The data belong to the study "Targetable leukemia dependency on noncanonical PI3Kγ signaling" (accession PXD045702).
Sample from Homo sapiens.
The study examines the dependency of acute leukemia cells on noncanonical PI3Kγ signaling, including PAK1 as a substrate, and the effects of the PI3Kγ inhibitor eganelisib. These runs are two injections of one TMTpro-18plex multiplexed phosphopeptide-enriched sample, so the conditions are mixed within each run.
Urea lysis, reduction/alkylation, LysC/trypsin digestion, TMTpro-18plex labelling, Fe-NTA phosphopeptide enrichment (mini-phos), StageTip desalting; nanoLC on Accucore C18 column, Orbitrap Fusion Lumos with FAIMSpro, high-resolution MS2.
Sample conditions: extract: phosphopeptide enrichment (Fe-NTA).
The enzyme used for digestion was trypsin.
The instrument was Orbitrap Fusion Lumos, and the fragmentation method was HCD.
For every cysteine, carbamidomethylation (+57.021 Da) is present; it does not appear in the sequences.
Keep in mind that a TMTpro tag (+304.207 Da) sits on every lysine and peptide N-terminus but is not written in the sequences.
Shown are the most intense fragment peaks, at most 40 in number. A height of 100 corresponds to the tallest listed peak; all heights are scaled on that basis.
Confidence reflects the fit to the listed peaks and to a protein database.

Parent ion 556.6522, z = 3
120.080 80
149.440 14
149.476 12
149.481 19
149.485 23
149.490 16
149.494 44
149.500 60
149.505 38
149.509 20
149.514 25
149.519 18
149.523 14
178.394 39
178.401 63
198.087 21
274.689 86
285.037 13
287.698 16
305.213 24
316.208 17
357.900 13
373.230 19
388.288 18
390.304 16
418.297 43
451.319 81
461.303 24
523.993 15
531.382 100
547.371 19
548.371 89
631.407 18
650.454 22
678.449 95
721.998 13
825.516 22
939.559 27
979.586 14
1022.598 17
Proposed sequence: ILFFNT(ph)PK
Conf.: confident, 99%
Elemental formula: C65[13C]14H125N12[15N]4O20P
Monoisotopic mass: 1666.9345 Da
Mass error: +0.2 ppm
Matched intensity: 58%
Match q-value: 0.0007
Protein match: 26S proteasome non-ATPase regulatory subunit 8 (PSMD8, P48556)
Residues: 290-297
Species: Homo sapiens
Measured neutral mass: 1666.935 Da
Order taken from the database: none
Fragment matches: {"120.08": "immonium F", "274.69": "y2^2+", "305.21": "intact tag", "316.21": "y3-H3PO4^2+", "373.23": "y4-H3PO4^2+", "390.30": "a1", "418.30": "b1", "451.32": "y1", "523.99": "parent-H3PO4^3+", "531.38": "b2", "548.37": "y2", "631.41": "y3-H3PO4", "650.45": "a3", "678.45": "b3", "825.52": "b4", "939.56": "b5", "1022.60": "b6-H3PO4"}